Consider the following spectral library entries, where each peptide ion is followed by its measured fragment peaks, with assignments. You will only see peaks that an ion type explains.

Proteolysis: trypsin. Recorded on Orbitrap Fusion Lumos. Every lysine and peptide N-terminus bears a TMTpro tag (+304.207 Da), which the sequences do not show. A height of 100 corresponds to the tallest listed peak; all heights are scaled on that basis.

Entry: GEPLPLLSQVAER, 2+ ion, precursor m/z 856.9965
<peaks>
175.119,27 "y1"
305.214,12 "tag ion"
324.230,8 "LPL internal"
362.237,20 "b1"
463.282,18 "a2"
491.278,87 "b2"
588.333,8 "b3"
673.421,23 "a4"
689.354,18 "y6"
701.415,63 "b4"
847.993,12 "precursor-H2O^2"
911.553,18 "b6"
1012.575,57 "y9"
1024.643,11 "b7"
1125.656,8 "y10"
1204.688,6 "y11-H2O"
1222.713,100 "y11"
1351.757,9 "y12"
</peaks>
ID confidence: 99%